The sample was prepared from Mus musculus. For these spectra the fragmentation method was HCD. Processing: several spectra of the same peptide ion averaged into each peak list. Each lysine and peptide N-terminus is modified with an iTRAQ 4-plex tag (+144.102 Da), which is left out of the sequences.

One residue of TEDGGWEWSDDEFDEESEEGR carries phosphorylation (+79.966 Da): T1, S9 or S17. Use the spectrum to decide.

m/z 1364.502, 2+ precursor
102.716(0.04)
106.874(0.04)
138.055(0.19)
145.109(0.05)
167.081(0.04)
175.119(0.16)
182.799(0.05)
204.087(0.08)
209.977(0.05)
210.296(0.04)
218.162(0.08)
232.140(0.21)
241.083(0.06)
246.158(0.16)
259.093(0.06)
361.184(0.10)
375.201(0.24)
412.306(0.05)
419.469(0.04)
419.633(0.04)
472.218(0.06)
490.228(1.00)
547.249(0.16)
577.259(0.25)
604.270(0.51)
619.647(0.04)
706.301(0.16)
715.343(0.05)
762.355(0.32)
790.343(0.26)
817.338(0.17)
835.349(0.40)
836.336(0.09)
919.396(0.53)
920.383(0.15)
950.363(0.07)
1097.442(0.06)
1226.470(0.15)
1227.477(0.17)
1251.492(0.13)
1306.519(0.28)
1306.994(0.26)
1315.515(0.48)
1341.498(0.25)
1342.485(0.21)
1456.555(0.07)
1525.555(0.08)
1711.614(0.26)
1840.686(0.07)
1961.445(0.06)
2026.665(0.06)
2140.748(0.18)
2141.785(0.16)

Answer: S9 (TEDGGWEWS(+79.97)DDEFDEESEEGR). What is seen for b5 at 604.270, b6 at 790.343 and b7 at 919.396 fits S9 and does not fit T1. Fits S9, not S17: y5 at 577.259, y7 at 835.349 and y11 at 1341.498.

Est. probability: 98%
Explained peaks:
m/z 145.109: tag ion
m/z 175.119: y1
m/z 218.162: a1
m/z 232.140: y2
m/z 241.083: EE-H2O internal
m/z 246.158: b1
m/z 259.093: EE internal
m/z 361.184: y3
m/z 375.201: b2
m/z 472.218: b3-H2O
m/z 490.228: b3
m/z 547.249: b4
m/z 577.259: y5
m/z 604.270: b5
m/z 706.301: y6
m/z 762.355: a6
m/z 790.343: b6
m/z 817.338: y7-H2O
m/z 835.349: y7
m/z 919.396: b7
m/z 950.363: y8
m/z 1097.442: y9
m/z 1226.470: y10
m/z 1227.477: y10 iso1
m/z 1315.515: precursor-H3PO4^2
m/z 1341.498: y11
m/z 1342.485: y11 iso1
m/z 1456.555: y12
m/z 1525.555: y13-H3PO4
m/z 1840.686: y15-H3PO4